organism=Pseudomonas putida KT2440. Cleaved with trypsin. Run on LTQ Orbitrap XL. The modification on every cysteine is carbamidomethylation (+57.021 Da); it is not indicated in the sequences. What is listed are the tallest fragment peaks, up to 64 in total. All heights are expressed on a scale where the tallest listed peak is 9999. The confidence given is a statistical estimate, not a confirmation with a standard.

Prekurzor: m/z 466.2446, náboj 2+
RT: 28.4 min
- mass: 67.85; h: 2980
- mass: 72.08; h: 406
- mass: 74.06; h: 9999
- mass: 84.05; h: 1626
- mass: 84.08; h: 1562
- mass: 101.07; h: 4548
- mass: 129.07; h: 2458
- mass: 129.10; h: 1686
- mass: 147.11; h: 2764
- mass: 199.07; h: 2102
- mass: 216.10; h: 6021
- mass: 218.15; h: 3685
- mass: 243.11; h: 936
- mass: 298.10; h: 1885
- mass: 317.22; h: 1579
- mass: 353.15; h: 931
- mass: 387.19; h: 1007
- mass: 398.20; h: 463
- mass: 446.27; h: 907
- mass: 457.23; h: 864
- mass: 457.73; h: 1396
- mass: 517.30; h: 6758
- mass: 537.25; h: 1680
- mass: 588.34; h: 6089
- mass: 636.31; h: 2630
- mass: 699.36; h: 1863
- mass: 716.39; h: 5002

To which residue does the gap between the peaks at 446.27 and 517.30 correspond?
The step is 71.03; alanine (A) has residue mass 71.04 and matches it.

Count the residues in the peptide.
A total of 9 residues.

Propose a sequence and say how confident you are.
TNQAAEVAK
Posterior probability: 0.99
Other possibilities: n/a

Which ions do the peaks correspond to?
72.08 imm(V), 74.06 a1, 84.05 imm(E-H2O), 84.08 imm(K-NH3), 101.07 imm(Q), 129.10 y1-H2O, 147.11 y1, 199.07 b2-NH3, 216.10 b2, 218.15 y2, 243.11 int. NQ, 317.22 y3, 446.27 y4, 457.73 prec-NH3^2, 517.30 y5, 588.34 y6, 699.36 y7-NH3, 716.39 y7

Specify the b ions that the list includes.
b2.

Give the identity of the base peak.
The ion a1 accounts for m/z 74.06: the first residue (T), charge 1+, minus CO.

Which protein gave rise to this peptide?
Peptide chain release factor 3 (prfC, Q88PH8), residues 2 to 10.